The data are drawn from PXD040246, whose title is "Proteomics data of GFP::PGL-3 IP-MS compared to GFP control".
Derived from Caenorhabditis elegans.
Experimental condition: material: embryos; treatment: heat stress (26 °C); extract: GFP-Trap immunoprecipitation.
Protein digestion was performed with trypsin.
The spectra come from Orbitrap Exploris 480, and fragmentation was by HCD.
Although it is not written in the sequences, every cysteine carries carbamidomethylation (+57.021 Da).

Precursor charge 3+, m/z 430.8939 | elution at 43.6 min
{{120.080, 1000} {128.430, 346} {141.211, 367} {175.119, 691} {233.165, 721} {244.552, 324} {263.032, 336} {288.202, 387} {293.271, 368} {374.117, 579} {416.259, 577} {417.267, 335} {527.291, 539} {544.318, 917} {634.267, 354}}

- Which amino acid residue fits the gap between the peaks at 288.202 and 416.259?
  The step is 128.057; glutamine (Q) has residue mass 128.059 and matches it.

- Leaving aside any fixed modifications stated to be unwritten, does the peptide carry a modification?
  No, nothing to report.

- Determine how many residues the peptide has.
  Its length is 10 residues.

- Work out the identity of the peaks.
  m/z 175.119: y1 +R
m/z 288.202: y2 +L
m/z 416.259: y3 +Q
m/z 544.318: y4 +Q
m/z 634.267: b5
m/z 527.291: y4-NH3
m/z 233.165: a2
m/z 374.117: int. DEE
m/z 120.080: imm. F

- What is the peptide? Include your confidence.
  * FLDEELQQLR, probability 0.99

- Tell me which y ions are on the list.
  y1, y2, y3 and y4.

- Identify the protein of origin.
  E3 ubiquitin-protein ligase listerin (Y54E10A.11, Q65XX2), residues 824 to 833.

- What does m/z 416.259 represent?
  m/z 416.259 = y3; the last 3 residues (QLR), charge 1+.